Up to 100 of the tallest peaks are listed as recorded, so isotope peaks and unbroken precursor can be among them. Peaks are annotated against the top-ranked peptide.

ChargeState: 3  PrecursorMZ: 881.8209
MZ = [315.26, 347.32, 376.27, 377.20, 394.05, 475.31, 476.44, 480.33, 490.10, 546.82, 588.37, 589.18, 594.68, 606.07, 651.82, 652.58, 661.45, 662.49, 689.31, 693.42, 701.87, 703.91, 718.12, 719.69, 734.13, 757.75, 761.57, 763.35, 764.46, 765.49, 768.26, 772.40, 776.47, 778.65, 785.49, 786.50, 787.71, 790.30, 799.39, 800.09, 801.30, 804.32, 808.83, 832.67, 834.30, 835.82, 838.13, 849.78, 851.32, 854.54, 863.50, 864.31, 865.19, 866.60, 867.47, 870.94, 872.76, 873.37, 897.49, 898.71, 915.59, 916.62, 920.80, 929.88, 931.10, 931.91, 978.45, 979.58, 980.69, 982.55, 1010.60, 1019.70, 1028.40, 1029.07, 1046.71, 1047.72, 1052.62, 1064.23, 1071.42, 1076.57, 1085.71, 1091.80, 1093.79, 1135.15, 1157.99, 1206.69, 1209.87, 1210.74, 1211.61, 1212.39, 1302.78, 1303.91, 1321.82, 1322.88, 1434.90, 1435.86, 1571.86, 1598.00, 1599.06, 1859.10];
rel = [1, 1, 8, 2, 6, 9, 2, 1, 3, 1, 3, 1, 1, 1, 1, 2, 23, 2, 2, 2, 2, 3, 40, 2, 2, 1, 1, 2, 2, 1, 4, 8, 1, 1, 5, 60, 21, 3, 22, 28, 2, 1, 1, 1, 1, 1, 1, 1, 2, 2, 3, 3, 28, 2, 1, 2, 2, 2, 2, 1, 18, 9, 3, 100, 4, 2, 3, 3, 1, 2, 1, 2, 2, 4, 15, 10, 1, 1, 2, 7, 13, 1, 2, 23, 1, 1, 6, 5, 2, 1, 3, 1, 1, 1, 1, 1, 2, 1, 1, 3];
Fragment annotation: 376.27 y1, 475.31 y2, 588.37 y3, 786.50 y5, 915.59 y6, 1046.71 y7, 1209.87 y8, 719.69 y10(2+), 863.50 b7, 1206.69 b10, 661.45 b11(2+), 718.12 b12(2+), 799.39 b13(2+), 865.19 b14(2+), 929.88 b15(2+), 1019.70 b17-H2O(2+), 377.20 y1 isotope, 476.44 y2 isotope, 589.18 y3 isotope, 916.62 y6 isotope, 1047.72 y7 isotope, 1210.74 y8 isotope
Matches:
#1 (tmt)-LHGGVAVDLDDLYMEPTLVK(tmt) | 0.99
PTMs: a TMT 6/10/11-plex tag on the N-terminus and a TMT 6/10/11-plex tag on K20 | Molecular formula: C114[13C]8H197N25[15N]2O35S | Precursor error: +0.5 ppm | Bond coverage: 10 of 19 | Protein match: Aldehyde dehydrogenase (PAPYR_6856, A0ABQ8UEA7) | Location: 429-448 | Taxon: Paratrimastix pyriformis | Termini: one end was not made by the enzyme

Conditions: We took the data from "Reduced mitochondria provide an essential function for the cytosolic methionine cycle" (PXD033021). Sample: Paratrimastix pyriformis. Conditions of this sample: material: cells; tmt channels: differential centrifugation subcellular fractions (LOPIT). Protease used: trypsin. Spectra were recorded on Orbitrap Fusion using CID fragmentation. Low-resolution MS/MS; allow 0.5 m/z on fragment masses.